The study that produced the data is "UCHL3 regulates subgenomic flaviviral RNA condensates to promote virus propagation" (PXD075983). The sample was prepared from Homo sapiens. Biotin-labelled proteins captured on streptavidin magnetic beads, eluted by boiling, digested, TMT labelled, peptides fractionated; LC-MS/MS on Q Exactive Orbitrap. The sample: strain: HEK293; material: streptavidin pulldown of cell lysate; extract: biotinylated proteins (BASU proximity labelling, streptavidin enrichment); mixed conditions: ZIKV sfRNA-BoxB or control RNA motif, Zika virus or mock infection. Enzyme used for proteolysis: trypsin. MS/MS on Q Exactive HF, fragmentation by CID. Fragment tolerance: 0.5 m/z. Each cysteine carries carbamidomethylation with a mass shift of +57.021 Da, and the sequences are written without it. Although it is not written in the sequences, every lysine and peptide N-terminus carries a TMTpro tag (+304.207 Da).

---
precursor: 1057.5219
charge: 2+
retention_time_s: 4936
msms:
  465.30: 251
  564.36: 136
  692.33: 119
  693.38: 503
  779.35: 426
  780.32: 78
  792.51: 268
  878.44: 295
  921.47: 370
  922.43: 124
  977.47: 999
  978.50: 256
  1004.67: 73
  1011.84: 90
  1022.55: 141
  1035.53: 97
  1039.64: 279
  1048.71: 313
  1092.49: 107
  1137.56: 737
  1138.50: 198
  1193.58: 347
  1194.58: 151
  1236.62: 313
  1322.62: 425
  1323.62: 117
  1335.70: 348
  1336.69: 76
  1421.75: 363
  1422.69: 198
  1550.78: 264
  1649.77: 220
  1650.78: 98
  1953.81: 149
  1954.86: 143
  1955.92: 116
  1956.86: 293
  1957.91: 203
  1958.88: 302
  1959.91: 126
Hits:
* CVEVETDVVSNTSGSAR 99%
Molecular formula: C79[13C]7H145N23[15N]2O34S
Error: +0.5 ppm
Intensity explained: 80%
Protein's organism: Homo sapiens
Assignments:
692.33 y7
779.35 y8
878.44 y9
977.47 y10
1092.49 y11
1193.58 y12
1322.62 y13
1421.75 y14
1550.78 y15
1649.77 y16
465.30 b1
564.36 b2
693.38 b3
792.51 b4
921.47 b5
1022.55 b6
1137.56 b7
1236.62 b8
1335.70 b9
1004.67 b6-H2O
1048.71 p-H2O^2
780.32 y8 M+1
922.43 b5 M+1
978.50 y10 M+1
1138.50 b7 M+1
1194.58 y12 M+1
1323.62 y13 M+1
1336.69 b9 M+1
1650.78 y16 M+1